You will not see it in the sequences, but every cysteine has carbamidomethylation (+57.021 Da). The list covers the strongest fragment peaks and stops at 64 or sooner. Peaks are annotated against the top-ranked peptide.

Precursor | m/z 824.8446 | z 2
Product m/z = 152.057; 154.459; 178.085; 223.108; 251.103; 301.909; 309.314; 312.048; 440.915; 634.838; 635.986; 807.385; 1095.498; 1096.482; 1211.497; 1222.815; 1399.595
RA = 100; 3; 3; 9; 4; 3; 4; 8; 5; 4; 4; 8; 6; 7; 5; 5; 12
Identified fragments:
ion	m/z
y10	1095.50
b2 +YS	251.10
a2	223.11
Top hit: YSTSDSSDSSENELK
Match confidence: toss-up

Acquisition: The analysed material came from Caenorhabditis elegans. Digestion protease: trypsin. Spectra were acquired on Q Exactive. Fragments with a clear isotope pattern were recalculated as singly charged ions.